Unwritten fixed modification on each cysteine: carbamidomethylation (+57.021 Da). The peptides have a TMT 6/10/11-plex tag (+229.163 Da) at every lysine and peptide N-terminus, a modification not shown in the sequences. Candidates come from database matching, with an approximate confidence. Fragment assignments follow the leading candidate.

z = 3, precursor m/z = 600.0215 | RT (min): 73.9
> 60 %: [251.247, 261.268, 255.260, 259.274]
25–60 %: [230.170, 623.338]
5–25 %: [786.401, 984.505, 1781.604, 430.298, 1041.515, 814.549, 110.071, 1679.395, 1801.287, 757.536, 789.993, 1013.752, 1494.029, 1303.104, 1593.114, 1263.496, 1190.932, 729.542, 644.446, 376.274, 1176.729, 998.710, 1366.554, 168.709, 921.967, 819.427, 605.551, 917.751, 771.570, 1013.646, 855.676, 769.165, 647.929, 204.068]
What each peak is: 230.170: intact tag; 376.274: y1; 623.338: y3; 644.446: b2; 729.542: a3; 757.536: b3; 786.401: y4; 814.549: b4; 984.505: y6; 1041.515: y7
Sequence: KGIGPTYSCK (very strong, 99%)
Elemental formula: C72[13C]12H139N16[15N]3O21S
Calculated monoisotopic mass: 1797.0427 Da
Error: -0.0 ppm
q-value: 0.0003
Protein's organism: Mytilus galloprovincialis
Measured neutral mass: 1797.043 Da
Order taken from the database: K1-G2, P5-T6, S8-C9

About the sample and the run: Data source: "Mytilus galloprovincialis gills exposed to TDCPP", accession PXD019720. Sample from Mytilus galloprovincialis. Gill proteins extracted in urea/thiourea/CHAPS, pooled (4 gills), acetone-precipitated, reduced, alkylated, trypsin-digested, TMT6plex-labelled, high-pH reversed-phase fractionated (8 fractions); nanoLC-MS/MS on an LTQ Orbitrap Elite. Sample details: run type: fraction series; material: gills; mixed conditions: control, solvent control (acetone) and TDCPP 10 µg/L at 7 and 28 days; extract: high pH reversed-phase peptide fraction; fraction: fraction 8. The peptides come from proteins digested with trypsin. Acquisition was done on LTQ Orbitrap Elite.